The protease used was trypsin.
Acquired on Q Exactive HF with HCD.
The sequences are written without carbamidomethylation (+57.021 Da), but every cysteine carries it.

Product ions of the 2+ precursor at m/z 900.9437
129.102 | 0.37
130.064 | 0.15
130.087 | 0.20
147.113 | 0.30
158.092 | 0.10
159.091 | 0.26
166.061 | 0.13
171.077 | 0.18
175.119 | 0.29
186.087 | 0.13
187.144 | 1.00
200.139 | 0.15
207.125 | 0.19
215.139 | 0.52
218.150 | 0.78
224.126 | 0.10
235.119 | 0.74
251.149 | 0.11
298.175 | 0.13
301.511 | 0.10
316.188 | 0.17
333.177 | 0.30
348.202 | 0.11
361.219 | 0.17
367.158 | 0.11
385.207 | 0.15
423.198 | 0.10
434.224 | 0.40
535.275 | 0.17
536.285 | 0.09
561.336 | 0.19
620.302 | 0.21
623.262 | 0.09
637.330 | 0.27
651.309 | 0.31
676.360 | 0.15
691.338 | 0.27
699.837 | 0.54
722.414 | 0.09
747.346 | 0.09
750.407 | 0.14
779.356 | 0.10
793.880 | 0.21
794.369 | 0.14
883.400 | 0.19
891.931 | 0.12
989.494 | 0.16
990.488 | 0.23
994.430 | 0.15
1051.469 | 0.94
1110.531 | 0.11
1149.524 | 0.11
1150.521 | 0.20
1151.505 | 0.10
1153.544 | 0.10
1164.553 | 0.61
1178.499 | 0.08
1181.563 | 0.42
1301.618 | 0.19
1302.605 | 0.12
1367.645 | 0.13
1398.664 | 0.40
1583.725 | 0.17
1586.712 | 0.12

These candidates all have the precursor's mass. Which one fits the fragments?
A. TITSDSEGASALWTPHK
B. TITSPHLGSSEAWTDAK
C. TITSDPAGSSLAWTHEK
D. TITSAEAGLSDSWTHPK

TITSPHLGSSEAWTDAK (B).

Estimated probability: 99%
Assigned peaks:
129.102: y1-H2O
130.087: y1-NH3
147.113: y1
159.091: immonium W
187.144: a2
200.139: y2-H2O
207.125: int. PH-CO
215.139: b2
218.150: y2
235.119: int. PH
251.149: int. HL
298.175: b3-H2O
316.188: b3
333.177: y3
348.202: int. PHL
385.207: b4-H2O
423.198: int. TSPH
434.224: y4
620.302: y5
637.330: b6
651.309: y12^2+
691.338: y6
699.837: y13^2+
750.407: b7
793.880: y15^2+
891.931: precursor-H2O^2+
1051.469: y10
1110.531: b11
1164.553: y11
1181.563: b12
1301.618: y12
1367.645: b13
1398.664: y13
1583.725: b15
Probable co-eluting peptide: NANWHPENTDLSTACGQENSISVR [z=3] - y1 175.119, b2 186.087, y3 361.219, y5 561.336, y9 989.494, y10 1149.524